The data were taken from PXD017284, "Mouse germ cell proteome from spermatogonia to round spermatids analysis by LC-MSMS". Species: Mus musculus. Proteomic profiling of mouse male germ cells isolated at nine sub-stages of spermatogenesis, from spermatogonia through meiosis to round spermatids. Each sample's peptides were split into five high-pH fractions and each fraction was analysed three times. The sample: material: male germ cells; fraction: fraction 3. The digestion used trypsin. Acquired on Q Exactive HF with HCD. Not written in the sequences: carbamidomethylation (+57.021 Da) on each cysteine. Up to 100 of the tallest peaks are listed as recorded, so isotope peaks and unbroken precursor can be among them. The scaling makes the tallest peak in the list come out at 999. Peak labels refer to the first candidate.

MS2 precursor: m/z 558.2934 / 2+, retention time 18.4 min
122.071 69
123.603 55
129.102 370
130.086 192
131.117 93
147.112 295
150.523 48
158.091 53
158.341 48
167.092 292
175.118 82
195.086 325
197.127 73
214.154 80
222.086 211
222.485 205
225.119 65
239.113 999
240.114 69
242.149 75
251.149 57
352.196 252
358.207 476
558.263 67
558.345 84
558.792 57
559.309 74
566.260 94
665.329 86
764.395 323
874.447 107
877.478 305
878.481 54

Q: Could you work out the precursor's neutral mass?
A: With 1.00728 as the proton mass, (m/z − 1.00728) × 2 = 1114.572 Da.

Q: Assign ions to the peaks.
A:
mz,ion
129.102,y1-H2O+
130.086,y1-NH3+
147.112,y1+
239.113,b2+
240.114,b2+ M+1
251.149,internal-HI
352.196,b3+
566.260,y5+
665.329,y6+
764.395,y7+
877.478,y8+
878.481,y8+ M+1

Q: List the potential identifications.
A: THIVVTCSAK
Confidence in the match: 0.99

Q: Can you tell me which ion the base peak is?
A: m/z 239.113 = b2+; the first 2 residues (TH), charge 1+.

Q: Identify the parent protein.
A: RNA helicase Mov10l1 (Mov10l1, Q99MV5), residues 351 to 360.

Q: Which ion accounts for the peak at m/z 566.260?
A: Ion: y5+. m/z: 566.260. Corresponds to the last 5 residues (TCSAK), charge 1+.